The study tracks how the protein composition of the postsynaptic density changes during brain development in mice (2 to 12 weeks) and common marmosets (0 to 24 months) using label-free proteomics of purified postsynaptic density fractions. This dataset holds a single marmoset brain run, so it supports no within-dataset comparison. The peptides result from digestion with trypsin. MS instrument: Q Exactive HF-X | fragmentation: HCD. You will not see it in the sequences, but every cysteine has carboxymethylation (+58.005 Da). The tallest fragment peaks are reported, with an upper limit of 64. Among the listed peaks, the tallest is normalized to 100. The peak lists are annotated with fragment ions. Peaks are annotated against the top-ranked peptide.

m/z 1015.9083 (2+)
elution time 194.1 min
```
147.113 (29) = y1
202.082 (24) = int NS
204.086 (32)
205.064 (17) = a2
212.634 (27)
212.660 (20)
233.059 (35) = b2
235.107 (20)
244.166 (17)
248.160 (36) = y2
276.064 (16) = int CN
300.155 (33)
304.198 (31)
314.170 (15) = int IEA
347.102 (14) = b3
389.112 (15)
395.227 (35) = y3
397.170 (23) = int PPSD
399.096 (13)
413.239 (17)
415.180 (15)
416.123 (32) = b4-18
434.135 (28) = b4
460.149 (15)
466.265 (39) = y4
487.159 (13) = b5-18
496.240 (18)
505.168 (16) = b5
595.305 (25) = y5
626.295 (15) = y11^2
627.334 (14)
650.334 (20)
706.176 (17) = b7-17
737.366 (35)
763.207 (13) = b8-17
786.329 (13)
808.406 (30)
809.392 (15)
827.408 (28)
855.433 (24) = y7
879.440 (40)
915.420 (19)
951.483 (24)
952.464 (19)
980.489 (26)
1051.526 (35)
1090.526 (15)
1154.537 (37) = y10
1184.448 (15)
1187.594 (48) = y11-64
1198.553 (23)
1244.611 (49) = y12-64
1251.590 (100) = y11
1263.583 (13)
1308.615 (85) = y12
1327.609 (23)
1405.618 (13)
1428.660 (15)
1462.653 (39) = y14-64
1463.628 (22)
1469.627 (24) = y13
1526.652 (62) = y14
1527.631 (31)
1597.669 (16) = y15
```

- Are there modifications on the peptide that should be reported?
  Yes. Mods: oxidation on M13.

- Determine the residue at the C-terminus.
  K, that is, lysine.

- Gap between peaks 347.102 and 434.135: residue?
  For a gap of 87.033, the match is serine (S), with residue mass 87.032.

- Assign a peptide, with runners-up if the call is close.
  ACNSAGCGPPSDM[+15.9949]IEAFTK - 0.99

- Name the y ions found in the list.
  y1, y2, y3, y4, y5, y7, y10, y11, y12, y13, y14 and y15.

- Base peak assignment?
  At m/z 1251.590: y11, corresponding to the last 11 residues (PPSDMIEAFTK), charge 1+.